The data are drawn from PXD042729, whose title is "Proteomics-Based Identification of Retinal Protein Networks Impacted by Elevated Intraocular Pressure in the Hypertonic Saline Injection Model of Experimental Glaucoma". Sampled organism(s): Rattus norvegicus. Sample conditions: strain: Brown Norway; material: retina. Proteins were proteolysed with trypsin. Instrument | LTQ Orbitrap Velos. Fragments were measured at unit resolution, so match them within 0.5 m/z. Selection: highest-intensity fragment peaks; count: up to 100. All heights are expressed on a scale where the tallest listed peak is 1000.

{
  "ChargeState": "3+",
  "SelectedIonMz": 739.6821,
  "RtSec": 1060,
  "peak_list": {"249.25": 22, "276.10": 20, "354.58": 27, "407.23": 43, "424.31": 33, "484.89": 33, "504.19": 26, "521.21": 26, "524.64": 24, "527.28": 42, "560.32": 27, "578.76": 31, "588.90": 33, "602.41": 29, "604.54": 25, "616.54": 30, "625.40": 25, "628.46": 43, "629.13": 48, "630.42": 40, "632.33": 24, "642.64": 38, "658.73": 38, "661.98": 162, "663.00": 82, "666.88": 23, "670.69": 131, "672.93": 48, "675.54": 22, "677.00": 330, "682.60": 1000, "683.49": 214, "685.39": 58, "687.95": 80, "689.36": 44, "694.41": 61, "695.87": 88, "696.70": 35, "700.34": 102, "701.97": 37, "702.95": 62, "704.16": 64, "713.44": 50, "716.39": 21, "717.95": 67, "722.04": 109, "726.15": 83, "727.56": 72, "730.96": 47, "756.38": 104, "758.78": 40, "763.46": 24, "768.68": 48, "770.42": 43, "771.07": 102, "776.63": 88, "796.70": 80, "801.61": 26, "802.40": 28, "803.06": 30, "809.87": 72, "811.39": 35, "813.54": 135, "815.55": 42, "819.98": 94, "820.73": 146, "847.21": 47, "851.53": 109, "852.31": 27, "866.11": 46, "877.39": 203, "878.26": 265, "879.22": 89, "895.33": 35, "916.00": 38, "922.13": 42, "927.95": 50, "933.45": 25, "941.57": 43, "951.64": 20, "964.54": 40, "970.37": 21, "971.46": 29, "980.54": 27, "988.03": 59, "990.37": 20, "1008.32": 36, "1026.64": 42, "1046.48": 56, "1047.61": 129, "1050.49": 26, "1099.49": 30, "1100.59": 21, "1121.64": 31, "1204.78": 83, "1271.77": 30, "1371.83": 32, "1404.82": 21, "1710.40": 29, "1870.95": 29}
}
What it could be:
#1 GDYKDNSDFGAPHPQVQSVR [almost certain]
PTMs: none | Formula: C95H141N29O33 | Monoisotopic mass: 2216.0247 Da | Error: -0.1 ppm | Explained intensity: 34% | Bond coverage: 9 of 19 | From protein: Beta-crystallin B2 (Crybb2, P62697) | Protein positions: 169-188 | Order taken from the database: G1-D2, K4-D5, N6-D8, F9-G10, P12-H13, V16-R20
Interpreted peaks: 716.39: y6, 813.54: y7, 1047.61: y9, 661.98: y12^2+, 819.98: y15^2+, 941.57: y17^2+, 682.60: y18^3+, 895.33: b8, 1099.49: b10, 702.95: b13^2+, 815.55: b15^2+, 878.26: b8-NH3, 877.39: y16^2+ or b8-H2O, 879.22: b8-NH3 isotope, 1100.59: b10 isotope